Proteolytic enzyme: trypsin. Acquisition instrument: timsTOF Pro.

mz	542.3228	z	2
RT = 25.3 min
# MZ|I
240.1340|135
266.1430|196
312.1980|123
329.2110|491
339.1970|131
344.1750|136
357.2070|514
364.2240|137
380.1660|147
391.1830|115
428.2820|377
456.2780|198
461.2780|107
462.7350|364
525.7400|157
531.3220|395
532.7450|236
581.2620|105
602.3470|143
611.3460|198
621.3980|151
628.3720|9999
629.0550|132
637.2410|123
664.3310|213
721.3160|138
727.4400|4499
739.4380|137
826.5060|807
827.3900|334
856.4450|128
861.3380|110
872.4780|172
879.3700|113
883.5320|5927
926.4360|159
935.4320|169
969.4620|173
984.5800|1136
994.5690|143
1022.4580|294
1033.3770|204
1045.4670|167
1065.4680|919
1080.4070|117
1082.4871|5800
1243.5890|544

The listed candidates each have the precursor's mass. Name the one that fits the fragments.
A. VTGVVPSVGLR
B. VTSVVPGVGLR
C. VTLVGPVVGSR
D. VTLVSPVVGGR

A, which is VTGVVPSVGLR. Matching the b and y ions to the spectrum gives 10 for A, 3 for B, 2 for C and 2 for D.

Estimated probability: 99%
Fragment ions: 240.1340 b3-H2O+; 339.1970 b4-H2O+; 357.2070 b4+; 364.2240 y7++; 428.2820 a5+; 456.2780 b5+; 531.3220 y5+; 611.3460 y6-NH3+; 628.3720 y6+; 727.4400 y7+; 739.4380 b8+; 826.5060 y8+; 883.5320 y9+; 984.5800 y10+